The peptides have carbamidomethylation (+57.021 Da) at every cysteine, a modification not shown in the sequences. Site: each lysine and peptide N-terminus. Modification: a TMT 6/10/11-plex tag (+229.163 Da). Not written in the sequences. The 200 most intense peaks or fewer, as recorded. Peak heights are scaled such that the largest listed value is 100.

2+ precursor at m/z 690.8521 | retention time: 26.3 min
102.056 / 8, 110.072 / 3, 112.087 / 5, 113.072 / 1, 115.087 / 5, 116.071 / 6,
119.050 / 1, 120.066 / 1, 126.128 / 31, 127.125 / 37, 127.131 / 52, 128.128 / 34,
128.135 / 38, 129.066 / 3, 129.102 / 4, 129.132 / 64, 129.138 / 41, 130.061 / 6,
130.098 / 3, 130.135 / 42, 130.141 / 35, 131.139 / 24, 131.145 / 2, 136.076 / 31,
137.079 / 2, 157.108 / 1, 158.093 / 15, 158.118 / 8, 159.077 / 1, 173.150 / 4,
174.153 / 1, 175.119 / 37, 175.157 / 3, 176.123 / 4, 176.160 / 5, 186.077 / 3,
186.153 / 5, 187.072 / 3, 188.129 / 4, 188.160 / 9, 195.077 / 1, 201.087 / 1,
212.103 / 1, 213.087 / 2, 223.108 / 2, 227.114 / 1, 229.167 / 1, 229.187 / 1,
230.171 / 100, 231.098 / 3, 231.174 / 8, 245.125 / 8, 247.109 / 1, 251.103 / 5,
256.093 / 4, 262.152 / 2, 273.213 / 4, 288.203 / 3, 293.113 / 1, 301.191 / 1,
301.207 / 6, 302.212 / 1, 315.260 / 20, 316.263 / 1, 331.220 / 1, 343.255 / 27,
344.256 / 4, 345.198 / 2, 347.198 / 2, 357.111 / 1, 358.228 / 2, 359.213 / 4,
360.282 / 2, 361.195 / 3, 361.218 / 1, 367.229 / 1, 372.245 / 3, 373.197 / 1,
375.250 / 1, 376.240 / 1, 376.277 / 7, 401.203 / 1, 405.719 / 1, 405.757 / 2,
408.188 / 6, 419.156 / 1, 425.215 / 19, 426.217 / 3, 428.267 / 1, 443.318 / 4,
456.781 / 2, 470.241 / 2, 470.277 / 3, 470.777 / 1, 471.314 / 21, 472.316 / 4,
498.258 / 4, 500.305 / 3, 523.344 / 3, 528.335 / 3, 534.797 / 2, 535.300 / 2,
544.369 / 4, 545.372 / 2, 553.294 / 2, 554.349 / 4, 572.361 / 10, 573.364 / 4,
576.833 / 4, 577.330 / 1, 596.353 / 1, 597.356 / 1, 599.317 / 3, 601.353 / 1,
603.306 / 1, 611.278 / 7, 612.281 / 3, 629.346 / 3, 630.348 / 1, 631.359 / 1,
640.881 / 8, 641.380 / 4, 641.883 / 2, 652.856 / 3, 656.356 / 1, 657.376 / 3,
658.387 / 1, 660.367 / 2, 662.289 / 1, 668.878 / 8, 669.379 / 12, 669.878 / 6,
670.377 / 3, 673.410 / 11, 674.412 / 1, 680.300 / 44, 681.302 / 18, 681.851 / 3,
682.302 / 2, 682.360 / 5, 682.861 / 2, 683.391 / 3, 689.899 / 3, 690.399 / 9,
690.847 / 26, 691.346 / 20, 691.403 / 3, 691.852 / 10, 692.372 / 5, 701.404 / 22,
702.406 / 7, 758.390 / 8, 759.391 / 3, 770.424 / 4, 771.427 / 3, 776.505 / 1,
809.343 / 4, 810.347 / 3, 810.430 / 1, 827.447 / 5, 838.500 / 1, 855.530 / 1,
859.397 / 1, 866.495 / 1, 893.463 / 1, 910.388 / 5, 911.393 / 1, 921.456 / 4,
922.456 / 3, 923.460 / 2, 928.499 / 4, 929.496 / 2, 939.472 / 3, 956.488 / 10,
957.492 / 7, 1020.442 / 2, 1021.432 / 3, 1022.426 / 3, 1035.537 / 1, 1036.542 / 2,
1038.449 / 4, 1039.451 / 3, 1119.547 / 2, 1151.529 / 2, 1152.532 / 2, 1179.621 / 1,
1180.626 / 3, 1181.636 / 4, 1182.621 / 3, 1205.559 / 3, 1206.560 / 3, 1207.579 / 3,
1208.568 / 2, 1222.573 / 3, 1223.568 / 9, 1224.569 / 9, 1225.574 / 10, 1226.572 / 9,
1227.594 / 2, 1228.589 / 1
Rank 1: LQTES[Dehydrated]GEYSR (confidence 0.90)
Precursor mass error: +0.9 ppm | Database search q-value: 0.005 | Protein match: Myosin-1 (Myh1, Q5SX40) | Location: 1287-1296 | Taxon: Mus musculus | Observed mass: 1379.690 Da | Residues the ladder does not order: none
Ion assignments:
- 175.119: y1+ +R
- 262.152: y2+ +S
- 425.215: y3+ +Y
- 611.278: y5+ +GE
- 680.300: y6+ +S[Dehydrated]
- 809.343: y7+ +E
- 910.388: y8+ +T
- 1038.449: y9+ +Q
- 343.255: b1+ +L
- 471.314: b2+ +Q
- 572.361: b3+ +T
- 701.404: b4+ +E
- 770.424: b5+ +S[Dehydrated]
- 827.447: b6+ +G
- 956.488: b7+ +E
- 1119.547: b8+ +Y
- 157.108: y1-H2O+
- 158.093: y1-NH3+
- 245.125: y2-NH3+
- 408.188: y3-NH3+
- 662.289: y6-H2O+
- 1020.442: y9-H2O+
- 1021.432: y9-NH3+
- 554.349: b3-H2O+
- 683.391: b4-H2O+
- 315.260: a1+
- 443.318: a2+
- 544.369: a3+
- 673.410: a4+
- 928.499: a7+
- 681.851: p-H2O++
- 690.847: p++
- 159.077: GE-CO internal
- 187.072: GE internal
- 213.087: TE-H2O internal
- 223.108: YS-CO internal
- 231.098: TE internal
- 251.103: YS internal
- 256.093: ES[Dehydrated]G internal
- 293.113: EY internal
- 419.156: S[Dehydrated]GEY internal
- 102.056: E immonium
- 112.087: R-NH3 immonium
- 136.076: Y immonium
- 230.171: intact tag
- 126.128: reporter
- 127.125: reporter
- 127.131: reporter
- 128.128: reporter
- 128.135: reporter
- 129.132: reporter
- 129.138: reporter
- 130.135: reporter
- 130.141: reporter
- 131.139: reporter
- 131.145: reporter
- 137.079: Y immonium M+1
- 176.123: y1+ M+1
- 231.174: intact tag M+1
- 316.263: a1+ M+1
- 344.256: b1+ M+1
- 426.217: y3+ M+1
- 472.316: b2+ M+1
- 545.372: a3+ M+1
- 573.364: b3+ M+1
- 612.281: y5+ M+1
- 674.412: a4+ M+1
- 681.302: y6+ M+1
- 682.302: y6+ M+2
- 691.346: p++ M+1
- 691.852: p++ M+2
- 702.406: b4+ M+1
- 771.427: b5+ M+1
- 810.347: y7+ M+1
- 911.393: y8+ M+1
- 929.496: a7+ M+1
- 957.492: b7+ M+1
- 1039.451: y9+ M+1

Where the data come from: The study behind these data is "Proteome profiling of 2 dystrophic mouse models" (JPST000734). Origin (species): Mus musculus. The sample: strain: C57BL/6 background; material: tibialis anterior muscle; health: mixed: healthy and Duchenne muscular dystrophy models; multiplexed genotypes: wild type, mdx, mdx52 (3 mice each); fraction: IEF fraction 49. The proteins underwent trypsin digestion. Acquisition: HCD on Q Exactive.